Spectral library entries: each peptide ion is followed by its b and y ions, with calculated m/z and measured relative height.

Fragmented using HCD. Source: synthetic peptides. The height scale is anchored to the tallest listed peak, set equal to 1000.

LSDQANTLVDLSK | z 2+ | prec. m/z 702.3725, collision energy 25
m_z=147.113 rel=146 ion=y(1)+ | m_z=201.123 rel=493 ion=b(2)+
m_z=234.145 rel=527 ion=y(2)+ | m_z=316.150 rel=206 ion=b(3)+
m_z=347.229 rel=272 ion=y(3)+ | m_z=444.209 rel=336 ion=b(4)+
m_z=462.256 rel=873 ion=y(4)+ | m_z=515.246 rel=342 ion=b(5)+
m_z=544.801 rel=130 ion=y(10)++ | m_z=561.324 rel=513 ion=y(5)+
m_z=602.314 rel=228 ion=y(11)++ | m_z=629.289 rel=95 ion=b(6)+
m_z=645.830 rel=183 ion=y(12)++ | m_z=674.408 rel=420 ion=y(6)+
m_z=730.337 rel=85 ion=b(7)+ | m_z=775.456 rel=449 ion=y(7)+
m_z=843.421 rel=58 ion=b(8)+ | m_z=889.499 rel=1000 ion=y(8)+
m_z=942.489 rel=88 ion=b(9)+ | m_z=960.536 rel=976 ion=y(9)+
m_z=1057.516 rel=73 ion=b(10)+ | m_z=1088.595 rel=209 ion=y(10)+
m_z=1170.600 rel=42 ion=b(11)+ | m_z=1203.622 rel=359 ion=y(11)+
m_z=1257.632 rel=16 ion=b(12)+ | m_z=1290.654 rel=229 ion=y(12)+

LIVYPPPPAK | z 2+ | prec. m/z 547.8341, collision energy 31
m_z=147.113 rel=10 ion=y(1)+ | m_z=218.150 rel=5 ion=y(2)+
m_z=227.175 rel=618 ion=b(2)+ | m_z=255.158 rel=7 ion=y(5)++
m_z=303.684 rel=248 ion=y(6)++ | m_z=315.203 rel=36 ion=y(3)+
m_z=326.244 rel=220 ion=b(3)+ | m_z=385.216 rel=24 ion=y(7)++
m_z=412.255 rel=233 ion=y(4)+ | m_z=489.307 rel=11 ion=b(4)+
m_z=491.292 rel=18 ion=y(9)++ | m_z=509.308 rel=306 ion=y(5)+
m_z=586.360 rel=2 ion=b(5)+ | m_z=606.361 rel=1000 ion=y(6)+
m_z=683.413 rel=1 ion=b(6)+ | m_z=769.424 rel=205 ion=y(7)+
m_z=868.493 rel=185 ion=y(8)+ | m_z=981.577 rel=9 ion=y(9)+

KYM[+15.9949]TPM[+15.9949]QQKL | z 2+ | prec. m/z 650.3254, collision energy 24
m_z=260.197 rel=438 ion=y(2)+ | m_z=439.201 rel=550 ion=b(3)+
m_z=540.249 rel=656 ion=b(4)+ | m_z=584.778 rel=875 ion=b(9)++
m_z=760.402 rel=716 ion=y(6)+ | m_z=861.450 rel=556 ion=y(7)+
m_z=912.395 rel=605 ion=b(7)+ | m_z=1008.485 rel=533 ion=y(8)+
m_z=1040.454 rel=1000 ion=b(8)+ | m_z=1171.549 rel=595 ion=y(9)+

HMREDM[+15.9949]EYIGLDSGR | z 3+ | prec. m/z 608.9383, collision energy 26
m_z=175.119 rel=11 ion=y(1)+ | m_z=269.107 rel=14 ion=b(2)+
m_z=319.172 rel=154 ion=y(3)+ | m_z=335.142 rel=134 ion=b(5)++
m_z=359.198 rel=46 ion=y(7)++ | m_z=408.660 rel=61 ion=b(6)++
m_z=434.199 rel=125 ion=y(4)+ | m_z=473.181 rel=321 ion=b(7)++
m_z=547.283 rel=104 ion=y(5)+ | m_z=554.713 rel=770 ion=b(8)++
m_z=604.305 rel=1000 ion=y(6)+ | m_z=611.255 rel=329 ion=b(9)++
m_z=639.766 rel=131 ion=b(10)++ | m_z=669.277 rel=14 ion=b(5)+
m_z=696.308 rel=43 ion=b(11)++ | m_z=717.389 rel=334 ion=y(7)+
m_z=753.821 rel=99 ion=b(12)++ | m_z=778.854 rel=37 ion=y(13)++
m_z=844.374 rel=162 ion=y(14)++ | m_z=880.452 rel=68 ion=y(8)+
m_z=945.355 rel=61 ion=b(7)+ | m_z=1108.419 rel=99 ion=b(8)+
m_z=1156.530 rel=17 ion=y(10)+

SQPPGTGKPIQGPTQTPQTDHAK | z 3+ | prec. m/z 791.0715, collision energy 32
m_z=147.113 rel=98 ion=y(1)+ | m_z=216.098 rel=599 ion=b(2)+
m_z=218.150 rel=66 ion=y(2)+ | m_z=313.151 rel=56 ion=b(3)+
m_z=355.209 rel=237 ion=y(3)+ | m_z=398.701 rel=141 ion=y(7)++
m_z=612.304 rel=80 ion=y(11)++ | m_z=640.815 rel=101 ion=y(12)++
m_z=796.395 rel=608 ion=y(7)+ | m_z=897.442 rel=179 ion=y(8)+
m_z=981.506 rel=108 ion=y(19)++ | m_z=1025.501 rel=94 ion=y(9)+
m_z=1030.032 rel=422 ion=y(20)++ | m_z=1078.558 rel=1000 ion=y(21)++
m_z=1223.601 rel=85 ion=y(11)+ | m_z=1280.623 rel=205 ion=y(12)+
m_z=1618.818 rel=64 ion=y(15)+

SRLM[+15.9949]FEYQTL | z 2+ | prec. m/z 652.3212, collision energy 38
m_z=132.102 rel=268 ion=y(1)+ | m_z=233.150 rel=497 ion=y(2)+
m_z=244.140 rel=75 ion=b(2)+ | m_z=326.168 rel=141 ion=b(5)++
m_z=504.260 rel=329 ion=b(4)+ | m_z=651.328 rel=284 ion=b(5)+
m_z=780.371 rel=1000 ion=b(6)+ | m_z=943.434 rel=276 ion=b(7)+
m_z=1071.493 rel=109 ion=b(8)+

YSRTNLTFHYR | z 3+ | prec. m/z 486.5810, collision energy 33
m_z=175.119 rel=178 ion=y(1)+ | m_z=238.124 rel=280 ion=y(3)++
m_z=251.103 rel=13 ion=b(2)+ | m_z=254.629 rel=3 ion=b(4)++
m_z=311.658 rel=166 ion=y(4)++ | m_z=338.182 rel=281 ion=y(2)+
m_z=362.182 rel=61 ion=y(5)++ | m_z=368.193 rel=29 ion=b(6)++
m_z=407.204 rel=29 ion=b(3)+ | m_z=418.717 rel=70 ion=b(7)++
m_z=418.724 rel=70 ion=y(6)++ | m_z=475.241 rel=568 ion=y(3)+
m_z=475.746 rel=3 ion=y(7)++ | m_z=492.251 rel=13 ion=b(8)++
m_z=508.251 rel=27 ion=b(4)+ | m_z=526.270 rel=11 ion=y(8)++
m_z=560.780 rel=11 ion=b(9)++ | m_z=604.320 rel=37 ion=y(9)++
m_z=622.294 rel=1000 ion=b(5)+ | m_z=622.310 rel=1000 ion=y(4)+
m_z=642.312 rel=5 ion=b(10)++ | m_z=647.836 rel=264 ion=y(10)++
m_z=723.357 rel=291 ion=y(5)+ | m_z=735.378 rel=167 ion=b(6)+
m_z=836.426 rel=87 ion=b(7)+ | m_z=836.441 rel=87 ion=y(6)+
m_z=950.484 rel=5 ion=y(7)+ | m_z=983.495 rel=45 ion=b(8)+
m_z=1051.532 rel=5 ion=y(8)+

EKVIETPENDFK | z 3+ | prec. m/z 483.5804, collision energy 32
m_z=147.113 rel=270 ion=y(1)+ | m_z=258.145 rel=136 ion=b(2)+
m_z=294.181 rel=763 ion=y(2)+ | m_z=357.213 rel=151 ion=b(3)+
m_z=375.177 rel=679 ion=y(6)++ | m_z=399.224 rel=11 ion=b(7)++
m_z=409.208 rel=89 ion=y(3)+ | m_z=425.701 rel=45 ion=y(7)++
m_z=470.297 rel=88 ion=b(4)+ | m_z=523.251 rel=324 ion=y(4)+
m_z=599.340 rel=150 ion=b(5)+ | m_z=652.294 rel=356 ion=y(5)+
m_z=700.388 rel=65 ion=b(6)+ | m_z=749.346 rel=1000 ion=y(6)+
m_z=797.440 rel=29 ion=b(7)+ | m_z=850.394 rel=70 ion=y(7)+

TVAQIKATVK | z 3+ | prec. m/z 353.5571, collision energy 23
m_z=147.113 rel=61 ion=y(1)+ | m_z=201.123 rel=81 ion=b(2)+
m_z=246.181 rel=9 ion=y(2)+ | m_z=272.160 rel=3 ion=b(3)+
m_z=273.684 rel=3 ion=y(5)++ | m_z=330.226 rel=9 ion=y(6)++
m_z=347.229 rel=10 ion=y(3)+ | m_z=394.255 rel=41 ion=y(7)++
m_z=418.266 rel=41 ion=y(4)+ | m_z=429.774 rel=1000 ion=y(8)++
m_z=479.308 rel=245 ion=y(9)++ | m_z=546.361 rel=70 ion=y(5)+
m_z=659.445 rel=143 ion=y(6)+ | m_z=712.435 rel=27 ion=b(7)+
m_z=787.504 rel=20 ion=y(7)+ | m_z=813.483 rel=5 ion=b(8)+
m_z=858.541 rel=8 ion=y(8)+